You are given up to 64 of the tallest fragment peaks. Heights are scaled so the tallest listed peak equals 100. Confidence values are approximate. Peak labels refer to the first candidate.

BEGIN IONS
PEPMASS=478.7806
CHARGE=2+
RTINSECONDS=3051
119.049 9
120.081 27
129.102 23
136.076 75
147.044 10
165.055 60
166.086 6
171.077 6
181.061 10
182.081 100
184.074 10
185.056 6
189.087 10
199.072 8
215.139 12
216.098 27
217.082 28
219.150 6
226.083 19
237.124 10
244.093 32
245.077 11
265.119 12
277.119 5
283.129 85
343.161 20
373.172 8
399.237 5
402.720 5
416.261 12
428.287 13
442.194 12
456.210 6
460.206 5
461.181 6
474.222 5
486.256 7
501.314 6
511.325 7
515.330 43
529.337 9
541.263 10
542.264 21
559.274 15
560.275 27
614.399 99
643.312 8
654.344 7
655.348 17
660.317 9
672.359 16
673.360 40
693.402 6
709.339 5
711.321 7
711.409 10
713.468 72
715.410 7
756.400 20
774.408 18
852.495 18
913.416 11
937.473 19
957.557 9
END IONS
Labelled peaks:
216.098,a2+
226.083,b2-H2O+
244.093,b2+
343.161,b3+
399.237,y3-NH3+
416.261,y3+
515.330,y4+
614.399,y5+
713.468,y6+
Best hit: NEVVVQRL
Probability: 0.98
Close rivals: none close
Backbone bonds with an ion: 4 of 7; Measured neutral mass: 955.547 Da
Probably co-isolated: DEKSVITY [z=2] - y1+ 182.081, b2+ 245.077, y2+ 283.129, b3+ 373.172, b4+ 460.206, b5+ 559.274, b6+ 672.359

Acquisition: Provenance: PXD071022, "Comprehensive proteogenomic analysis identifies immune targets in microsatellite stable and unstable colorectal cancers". The sample is from Homo sapiens. Experimental condition: material: primary tumor tissue (large intestine); clinical group: colorectal adenocarcinoma; extract: HLA class I peptides (W6/32 immunoprecipitation). Undigested sample; no protease applied. What were the spectra measured on? Orbitrap Ascend.